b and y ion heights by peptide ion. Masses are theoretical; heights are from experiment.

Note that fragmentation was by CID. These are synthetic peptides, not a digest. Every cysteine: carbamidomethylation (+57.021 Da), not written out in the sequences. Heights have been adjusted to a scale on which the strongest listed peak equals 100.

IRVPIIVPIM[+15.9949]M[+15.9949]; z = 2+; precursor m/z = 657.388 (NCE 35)
270.192 ... 2 b2
313.089 ... 7 y2
369.261 ... 2 b3
523.225 ... 100 y4
574.865 ... 3 b10(2+)
579.398 ... 7 b5
622.294 ... 18 y5
692.482 ... 20 b6
735.378 ... 4 y6
791.550 ... 50 b7
945.515 ... 3 y8
1001.687 ... 7 b9
1044.583 ... 2 y9
1148.722 ... 4 b10

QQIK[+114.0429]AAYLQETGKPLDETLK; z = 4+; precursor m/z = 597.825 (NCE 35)
257.124 ... 2 b2
306.677 ... 1 b4(2+)
315.187 ... 2 y8(3+)
334.194 ... 1 y9(3+)
342.195 ... 2 b5(2+)
359.703 ... 10 y6(2+)
361.245 ... 2 y3
370.208 ... 6 b3
377.714 ... 6 b6(2+)
408.229 ... 16 y7(2+)
410.891 ... 2 y11(3+)
453.577 ... 8 y12(3+)
459.246 ... 5 b7(2+)
472.277 ... 4 y8(2+)
490.287 ... 6 y4
491.272 ... 22 y13(3+)
500.787 ... 13 y9(2+)
515.788 ... 8 b8(2+)
525.283 ... 4 b13(3+)
545.626 ... 36 y14(3+)
551.311 ... 29 y10(2+)
557.634 ... 3 b14(3+)
569.305 ... 19 y15(3+)
579.817 ... 15 b9(2+)
605.314 ... 3 y5
612.346 ... 2 b4
615.832 ... 46 y11(2+)
633.671 ... 2 b16(3+)
644.338 ... 2 b10(2+)
673.697 ... 26 y17(3+)
676.685 ... 3 b17(3+)
679.862 ... 61 y12(2+)
683.383 ... 3 b5
694.862 ... 2 b11(2+)
710.367 ... 6 b18(3+)
711.391 ... 29 y18(3+)
718.398 ... 6 y6
723.373 ... 3 b12(2+)
736.404 ... 100 y13(2+)
748.062 ... 2 b19(3+)
754.421 ... 8 b6
787.420 ... 3 b13(2+)
815.451 ... 14 y7
817.935 ... 76 y14(2+)
853.454 ... 32 y15(2+)
888.973 ... 11 y16(2+)
892.489 ... 1 b15(2+)
917.484 ... 1 b7
1014.523 ... 1 b17(2+)
1030.568 ... 1 b8

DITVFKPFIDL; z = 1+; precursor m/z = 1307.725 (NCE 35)
429.234 ... 10 b4
576.303 ... 26 b5
604.334 ... 31 y5
704.398 ... 8 b6
732.429 ... 60 y6
801.451 ... 9 b7
879.497 ... 39 y7
948.519 ... 15 b8
978.566 ... 9 y8
1061.603 ... 58 b9
1079.614 ... 16 y9
1176.630 ... 100 b10
1192.698 ... 42 y10

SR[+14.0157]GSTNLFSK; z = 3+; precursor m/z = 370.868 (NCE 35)
147.113 ... 3 y1
191.110 ... 2 y3(2+)
201.608 ... 2 b4(2+)
234.145 ... 28 y2
247.652 ... 16 y4(2+)
252.132 ... 10 b5(2+)
258.156 ... 1 b2
304.674 ... 17 y5(2+)
309.154 ... 26 b6(2+)
355.198 ... 5 y6(2+)
365.696 ... 5 b7(2+)
381.213 ... 100 y3
398.714 ... 2 y7(2+)
402.210 ... 4 b4
439.230 ... 6 b8(2+)
482.746 ... 2 b9(2+)
494.297 ... 46 y4
503.257 ... 10 b5
608.340 ... 13 y5
617.300 ... 16 b6
730.384 ... 2 b7

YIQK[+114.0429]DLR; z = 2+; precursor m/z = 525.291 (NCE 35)
175.119 ... 8 y1
277.155 ... 18 b2
288.203 ... 100 y2
387.217 ... 21 y5(2+)
403.230 ... 19 y3
405.213 ... 12 b3
443.759 ... 11 y6(2+)
645.368 ... 36 y4
647.351 ... 9 b4
762.378 ... 54 b5
773.426 ... 83 y5
875.462 ... 7 b6
886.510 ... 2 y6

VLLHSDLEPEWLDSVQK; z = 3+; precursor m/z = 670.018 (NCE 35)
345.195 ... 2 y6(2+)
374.240 ... 3 y3
438.235 ... 8 y7(2+)
454.248 ... 4 b8(2+)
461.272 ... 4 y4
463.303 ... 3 b4
502.756 ... 2 y8(2+)
550.335 ... 6 b5
551.282 ... 100 y9(2+)
567.295 ... 11 b10(2+)
576.299 ... 21 y5
615.804 ... 3 y10(2+)
660.335 ... 23 b11(2+)
689.383 ... 16 y6
716.877 ... 13 b12(2+)
729.859 ... 2 y12(2+)
773.375 ... 2 y13(2+)
774.391 ... 4 b13(2+)
778.446 ... 4 b7
817.907 ... 4 b14(2+)
841.905 ... 8 y14(2+)
867.441 ... 4 b15(2+)
875.462 ... 14 y7
898.447 ... 2 y15(2+)
907.488 ... 43 b8
931.470 ... 14 b16(2+)
1004.541 ... 2 b9
1101.557 ... 5 y9
1133.584 ... 6 b10